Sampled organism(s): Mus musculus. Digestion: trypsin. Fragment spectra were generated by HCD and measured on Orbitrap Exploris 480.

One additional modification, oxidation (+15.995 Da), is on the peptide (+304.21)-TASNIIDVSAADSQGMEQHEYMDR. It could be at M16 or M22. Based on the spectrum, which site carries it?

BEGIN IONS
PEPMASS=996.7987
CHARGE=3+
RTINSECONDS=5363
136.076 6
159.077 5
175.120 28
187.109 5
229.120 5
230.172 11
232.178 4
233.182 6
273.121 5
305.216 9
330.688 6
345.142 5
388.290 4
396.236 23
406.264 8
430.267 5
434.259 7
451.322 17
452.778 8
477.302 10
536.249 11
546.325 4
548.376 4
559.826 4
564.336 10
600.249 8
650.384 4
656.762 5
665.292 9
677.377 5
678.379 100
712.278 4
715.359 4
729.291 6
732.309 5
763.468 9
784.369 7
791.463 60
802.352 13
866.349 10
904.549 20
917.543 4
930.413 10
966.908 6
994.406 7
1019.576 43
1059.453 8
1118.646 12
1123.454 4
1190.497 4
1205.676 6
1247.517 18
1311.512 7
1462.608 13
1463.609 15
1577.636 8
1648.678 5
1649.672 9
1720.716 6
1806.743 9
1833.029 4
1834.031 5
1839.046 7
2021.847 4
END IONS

Localized to M22: (+304.21)-TASNIIDVSAADSQGMEQHEYM(+15.99)DR. Ion(s) y4 at 600.249, y6 at 866.349 and y7 at 994.406: match for M22, no match for M16.

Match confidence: high
Ion assignments:
- 678.379: b4
- 791.463: b5
- 1019.576: b7
- 175.120: y1
- 904.549: b6
- 1247.517: y10-CH4SO
- 1463.609: y12-CH4SO isotope
- 802.352: y6-CH4SO
- 1462.608: y12-CH4SO
- 1118.646: b8
- 536.249: y4-CH4SO
- 477.302: b2
- 866.349: y6
- 930.413: y7-CH4SO
- 564.336: b3
- 1806.743: y16-CH4SO
- 763.468: a5
- 1649.672: y14-CH4SO isotope
- 665.292: y5-CH4SO
- 305.216: cleaved tag
- 1577.636: y13-CH4SO
- 406.264: b1
- 600.249: y4
- 1059.453: y8-CH4SO
- 1311.512: y10
- 994.406: y7
- 136.076: imm(Y)
- 729.291: y5
- 1205.676: b9
- 1648.678: y14-CH4SO
- 229.120: internal-ID
- 159.077: internal-AS
- 345.142: internal-SAAD
- 187.109: internal-VS
- 273.121: y2-NH3
- 1123.454: y8
- 1190.497: y9-CH4SO
- 546.325: b3-H2O
- 650.384: a4